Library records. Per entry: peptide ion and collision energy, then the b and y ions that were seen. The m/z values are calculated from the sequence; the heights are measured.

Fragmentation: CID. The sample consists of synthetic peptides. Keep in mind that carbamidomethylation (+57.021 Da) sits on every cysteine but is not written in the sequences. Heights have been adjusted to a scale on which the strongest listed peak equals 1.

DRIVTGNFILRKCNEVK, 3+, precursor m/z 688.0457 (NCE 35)
245.137 : 0.01 "y4++"
246.181 : 0.07 "y2"
272.135 : 0.02 "b2"
293.171 : 0.01 "b5++"
325.152 : 0.01 "y5++"
375.224 : 0.01 "y3"
378.704 : 0.01 "b7++"
385.219 : 0.01 "b3"
389.200 : 0.01 "y6++"
452.238 : 0.03 "b8++"
467.250 : 0.01 "y7++"
484.288 : 0.03 "b4"
489.267 : 0.02 "y4"
565.322 : 0.02 "b10++"
580.334 : 0.03 "y9++"
585.336 : 0.04 "b5"
642.357 : 0.04 "b6"
643.372 : 0.08 "b11++"
707.420 : 0.05 "b12++"
739.401 : 0.05 "y12++"
756.400 : 0.11 "b7"
777.392 : 0.05 "y6"
787.435 : 0.07 "b13++"
789.925 : 0.06 "y13++"
839.459 : 0.08 "y14++"
844.457 : 0.12 "b14++"
896.001 : 0.16 "y15++"
903.468 : 0.13 "b8"
908.978 : 1.00 "b15++"
933.493 : 0.03 "y7"
958.512 : 0.44 "b16++"
1016.552 : 0.04 "b9"
1046.578 : 0.02 "y8"
1129.636 : 0.02 "b10"
1159.662 : 0.01 "y9"
1285.738 : 0.01 "b11"
1306.730 : 0.01 "y10"
1413.833 : 0.01 "b12"
1420.773 : 0.01 "y11"
1477.794 : 0.01 "y12"
1578.842 : 0.01 "y13"

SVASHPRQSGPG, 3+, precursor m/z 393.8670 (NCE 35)
173.092 : 0.01 "y2"
187.108 : 0.07 "b2"
230.114 : 0.01 "y3"
241.622 : 0.01 "b5++"
258.145 : 0.01 "b3"
290.148 : 0.01 "b6++"
301.156 : 0.01 "y6++"
317.146 : 0.01 "y4"
345.177 : 0.01 "b4"
349.683 : 0.01 "y7++"
368.198 : 0.01 "b7++"
418.212 : 0.01 "y8++"
432.228 : 0.01 "b8++"
445.204 : 0.01 "y5"
461.728 : 0.01 "y9++"
475.744 : 0.01 "b9++"
482.236 : 0.01 "b5"
497.247 : 1.00 "y10++"
504.254 : 0.03 "b10++"
546.781 : 0.01 "y11++"
579.289 : 0.01 "b6"
601.305 : 0.01 "y6"
698.358 : 0.01 "y7"
835.417 : 0.01 "y8"

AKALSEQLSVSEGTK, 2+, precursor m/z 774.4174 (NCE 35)
248.160 : 0.01 "y2"
271.176 : 0.05 "b3"
305.182 : 0.18 "y3"
354.182 : 0.01 "y7++"
384.261 : 0.15 "b4"
434.225 : 0.11 "y4"
464.759 : 0.01 "b9++"
471.293 : 0.08 "b5"
514.293 : 0.02 "b10++"
521.257 : 0.59 "y5"
539.275 : 0.05 "y10++"
557.809 : 0.06 "b11++"
600.335 : 0.18 "b6"
620.325 : 0.26 "y6"
622.330 : 0.03 "b12++"
639.333 : 0.02 "y12++"
674.851 : 0.03 "y13++"
701.365 : 0.07 "b14++"
707.357 : 0.76 "y7"
728.394 : 0.21 "b7"
820.441 : 0.45 "y8"
841.478 : 0.34 "b8"
928.510 : 0.13 "b9"
948.500 : 0.43 "y9"
1027.578 : 0.33 "b10"
1077.542 : 0.40 "y10"
1114.610 : 0.10 "b11"
1164.574 : 1.00 "y11"
1243.653 : 0.20 "b12"
1277.658 : 0.38 "y12"
1300.674 : 0.04 "b13"
1348.695 : 0.65 "y13"
1401.722 : 0.09 "b14"

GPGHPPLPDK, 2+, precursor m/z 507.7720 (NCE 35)
147.113 : 0.01 "y1"
155.081 : 0.01 "b2"
212.103 : 0.01 "b3"
262.140 : 0.02 "y2"
272.137 : 0.01 "b6++"
285.168 : 0.01 "y5++"
333.695 : 0.01 "y6++"
349.162 : 0.49 "b4"
359.193 : 0.21 "y3"
377.206 : 0.01 "b8++"
402.224 : 0.10 "y7++"
430.735 : 0.07 "y8++"
434.719 : 0.02 "b9++"
446.215 : 0.04 "b5"
472.277 : 0.04 "y4"
479.261 : 0.05 "y9++"
543.267 : 0.02 "b6"
569.329 : 0.04 "y5"
656.352 : 0.32 "b7"
666.382 : 1.00 "y6"
753.404 : 0.02 "b8"
803.441 : 0.03 "y7"
860.462 : 0.04 "y8"
868.431 : 0.12 "b9"